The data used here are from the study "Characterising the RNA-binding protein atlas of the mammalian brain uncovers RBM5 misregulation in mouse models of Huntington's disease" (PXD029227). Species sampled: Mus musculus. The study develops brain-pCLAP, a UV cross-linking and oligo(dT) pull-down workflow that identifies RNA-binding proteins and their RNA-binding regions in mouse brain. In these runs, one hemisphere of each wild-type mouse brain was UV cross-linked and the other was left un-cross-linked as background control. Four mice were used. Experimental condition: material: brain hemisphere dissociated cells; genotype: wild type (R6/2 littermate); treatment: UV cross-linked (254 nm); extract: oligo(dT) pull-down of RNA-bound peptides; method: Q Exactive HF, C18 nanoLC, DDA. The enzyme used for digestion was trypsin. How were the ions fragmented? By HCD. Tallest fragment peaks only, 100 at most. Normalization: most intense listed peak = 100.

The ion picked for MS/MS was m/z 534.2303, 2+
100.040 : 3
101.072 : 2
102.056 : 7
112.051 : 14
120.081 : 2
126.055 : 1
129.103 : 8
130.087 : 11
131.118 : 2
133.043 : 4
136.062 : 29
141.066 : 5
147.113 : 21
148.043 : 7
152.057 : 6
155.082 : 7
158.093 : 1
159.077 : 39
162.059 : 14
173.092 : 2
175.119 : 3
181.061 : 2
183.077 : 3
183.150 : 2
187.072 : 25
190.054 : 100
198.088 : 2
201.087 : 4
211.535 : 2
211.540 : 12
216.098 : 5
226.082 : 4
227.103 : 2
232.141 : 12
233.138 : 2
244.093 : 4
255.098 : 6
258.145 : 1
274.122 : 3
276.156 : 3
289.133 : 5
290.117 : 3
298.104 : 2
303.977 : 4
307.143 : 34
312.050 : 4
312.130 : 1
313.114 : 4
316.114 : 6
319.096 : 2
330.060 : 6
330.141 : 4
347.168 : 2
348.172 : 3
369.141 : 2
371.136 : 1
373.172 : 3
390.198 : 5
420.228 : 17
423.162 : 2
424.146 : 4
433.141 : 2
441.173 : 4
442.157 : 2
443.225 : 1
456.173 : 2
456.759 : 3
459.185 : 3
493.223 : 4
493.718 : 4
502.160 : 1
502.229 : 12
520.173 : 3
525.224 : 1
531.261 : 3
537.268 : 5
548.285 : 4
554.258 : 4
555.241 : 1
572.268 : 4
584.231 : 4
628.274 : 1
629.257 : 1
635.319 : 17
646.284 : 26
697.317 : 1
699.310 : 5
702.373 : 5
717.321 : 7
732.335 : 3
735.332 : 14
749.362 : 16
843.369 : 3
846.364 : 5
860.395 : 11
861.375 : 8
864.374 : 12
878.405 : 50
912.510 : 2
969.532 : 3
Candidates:
1. [Acetyl]-M[Oxidation]ENSQLC[Carbamidomethyl]K (prob. 0.99)
Theoretical neutral mass: 1066.4423 Da
Mass error: +3.5 ppm
Species: Mus musculus
Neutral mass: 1066.446 Da
Matched peaks: immonium Q at 101.072, immonium E at 102.056, y1-18 at 129.103, y1-17 at 130.087, immonium C(cam) at 133.043, y1 at 147.113, a1 at 162.059, b1 at 190.054, int. SQ-18 at 198.088, int. SQ at 216.098, int. EN-18 at 226.082, int. EN at 244.093, b2-64 at 255.098, int. LC[Carbamidomethyl] at 274.122, y2-18 at 289.133, y2-17 at 290.117, y2 at 307.143, int. NSQ-18 at 312.130, b2 at 319.096, int. NSQ at 330.141, b3-64 at 369.141, y3 at 420.228, b3 at 433.141, int. NSQL at 443.225, b4-64 at 456.173, int. ENSQ at 459.185, b4-18 at 502.160, precursor-64(2+) at 502.229, b4 at 520.173, precursor-18(2+) at 525.224, y4-17 at 531.261, y4 at 548.285, b5-64 at 584.231, y5 at 635.319, b6-64 at 697.317, y6-17 at 732.335, y6 at 749.362, y7-18 at 860.395, y7-17 at 861.375, y7 at 878.405